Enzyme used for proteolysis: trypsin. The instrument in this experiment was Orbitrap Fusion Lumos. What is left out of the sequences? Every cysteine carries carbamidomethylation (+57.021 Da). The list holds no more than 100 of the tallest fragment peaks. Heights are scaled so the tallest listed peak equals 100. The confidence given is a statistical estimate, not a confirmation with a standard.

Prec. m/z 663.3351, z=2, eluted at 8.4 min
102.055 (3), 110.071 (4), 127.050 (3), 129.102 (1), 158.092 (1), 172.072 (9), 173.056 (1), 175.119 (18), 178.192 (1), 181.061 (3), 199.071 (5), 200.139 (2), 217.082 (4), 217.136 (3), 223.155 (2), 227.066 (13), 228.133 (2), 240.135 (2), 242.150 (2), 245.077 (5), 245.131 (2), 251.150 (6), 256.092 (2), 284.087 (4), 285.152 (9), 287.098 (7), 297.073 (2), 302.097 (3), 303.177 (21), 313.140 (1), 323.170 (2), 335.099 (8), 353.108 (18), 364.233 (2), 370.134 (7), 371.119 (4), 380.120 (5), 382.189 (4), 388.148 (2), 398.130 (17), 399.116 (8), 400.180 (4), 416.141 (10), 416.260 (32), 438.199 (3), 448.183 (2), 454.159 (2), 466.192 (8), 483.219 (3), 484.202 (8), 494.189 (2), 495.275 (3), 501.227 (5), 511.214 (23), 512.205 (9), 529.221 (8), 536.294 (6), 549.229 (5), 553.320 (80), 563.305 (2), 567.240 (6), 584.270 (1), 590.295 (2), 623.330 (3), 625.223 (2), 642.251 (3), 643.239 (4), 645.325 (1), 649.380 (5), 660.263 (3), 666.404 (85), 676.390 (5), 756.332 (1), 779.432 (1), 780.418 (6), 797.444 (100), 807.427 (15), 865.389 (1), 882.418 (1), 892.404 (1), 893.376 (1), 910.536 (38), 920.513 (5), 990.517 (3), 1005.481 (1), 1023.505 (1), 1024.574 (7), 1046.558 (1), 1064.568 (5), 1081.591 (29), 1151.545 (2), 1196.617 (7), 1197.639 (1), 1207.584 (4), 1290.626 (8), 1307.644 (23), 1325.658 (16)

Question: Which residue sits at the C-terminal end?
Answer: R, arginine.

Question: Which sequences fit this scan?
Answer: {"EDGNLMLHLQR": "99%"}

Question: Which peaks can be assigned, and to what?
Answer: y6 797.44, y5 666.40, y4 553.32, y7 910.54, y3 416.26, y9 1081.59, b5-18 511.21, y2 303.18, y1 175.12, b4-18 398.13, precursor 1325.66, b2-18 227.07, b4 416.14, internal-GN 172.07, b4-17 399.12, b5 529.22, y8 1024.57, y10 1196.62, internal-DGN 287.10, y4-17 536.29, y6-17 780.42, internal-LH 251.15, a5 501.23, y9-17 1064.57, b2 245.08, y5-17 649.38, H immonium 110.07, a2 217.08, internal-MLH 382.19, b3-18 284.09, b6-17 643.24, internal-DGNL 400.18, a1 102.06, b6-18 642.25, internal-LM-28 217.14, internal-LMLH 495.28, b6 660.26, b3 302.10, internal-LHL 364.23, internal-NL-28 200.14, internal-LH-28 223.16, y10-17(2+) 590.30, a4 388.15, b10 1151.55, internal-LQ 242.15, internal-LM 245.13, internal-NL 228.13, internal-DG 173.06, b8-18 892.40, b8-17 893.38, b9-18 1005.48, y1-17 158.09

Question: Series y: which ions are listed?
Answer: y1, y2, y3, y4, y5, y6, y7, y8, y9 and y10.

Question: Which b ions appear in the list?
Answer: b2, b3, b4, b5, b6 and b10.

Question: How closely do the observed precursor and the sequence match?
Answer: The theoretical value, m/z 663.3352, yields a relative error of -0.1 ppm.